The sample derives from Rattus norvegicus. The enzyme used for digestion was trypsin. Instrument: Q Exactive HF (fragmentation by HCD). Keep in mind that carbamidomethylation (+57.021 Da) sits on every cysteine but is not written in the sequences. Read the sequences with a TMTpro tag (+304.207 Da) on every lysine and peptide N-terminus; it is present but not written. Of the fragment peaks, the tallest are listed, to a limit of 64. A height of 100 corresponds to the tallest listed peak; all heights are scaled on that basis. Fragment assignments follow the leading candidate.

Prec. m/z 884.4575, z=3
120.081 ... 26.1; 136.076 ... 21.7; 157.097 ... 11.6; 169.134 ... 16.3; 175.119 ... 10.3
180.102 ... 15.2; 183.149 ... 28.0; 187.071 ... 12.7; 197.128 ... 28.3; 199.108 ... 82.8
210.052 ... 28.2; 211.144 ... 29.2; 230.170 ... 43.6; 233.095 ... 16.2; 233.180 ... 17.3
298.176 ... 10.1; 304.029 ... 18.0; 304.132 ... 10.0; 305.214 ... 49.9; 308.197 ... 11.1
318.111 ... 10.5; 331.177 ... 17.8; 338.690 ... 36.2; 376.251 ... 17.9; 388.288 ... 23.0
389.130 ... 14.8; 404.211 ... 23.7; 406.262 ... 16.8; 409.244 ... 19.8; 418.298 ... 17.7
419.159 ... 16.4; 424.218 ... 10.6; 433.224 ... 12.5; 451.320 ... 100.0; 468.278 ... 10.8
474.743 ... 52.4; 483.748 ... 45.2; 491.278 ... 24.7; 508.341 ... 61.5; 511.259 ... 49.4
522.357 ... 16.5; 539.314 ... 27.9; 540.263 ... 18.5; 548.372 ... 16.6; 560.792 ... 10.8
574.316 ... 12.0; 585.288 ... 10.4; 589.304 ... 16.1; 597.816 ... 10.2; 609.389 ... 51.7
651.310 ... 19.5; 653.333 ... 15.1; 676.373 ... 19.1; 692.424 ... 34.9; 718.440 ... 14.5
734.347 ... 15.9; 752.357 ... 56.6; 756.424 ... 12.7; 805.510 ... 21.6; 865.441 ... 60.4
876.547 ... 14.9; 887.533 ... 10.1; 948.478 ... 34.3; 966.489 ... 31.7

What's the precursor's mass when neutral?
2650.351 Da, from (m/z − 1.00728) × 3.

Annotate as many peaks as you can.
int TMA 304.132, tag ion 305.214, int MAD 318.111, b1+ 376.251, int ADSD 389.130, int TMAD 419.159, y1+ 451.320, b2+ 491.278, y2+ 508.341, y3+ 609.389, b3+ 651.310, y10-NH3++ 676.373, y4-CH4SO+ 692.424, b4-H2O+ 734.347, b4+ 752.357, y4+ 756.424, y5-CH4SO+ 805.510, b5+ 865.441, y6-CH4SO+ 876.547, b6-H2O+ 948.478, b6+ 966.489

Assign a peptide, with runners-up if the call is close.
ADCTITMADSDLLALM[Oxidation]TGK
How sure: 0.85
Runners-up: ADCTITM[Oxidation]ADSDLLALMTGK, probability 0.15
The doubt is over which residue is modified.

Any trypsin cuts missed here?
No.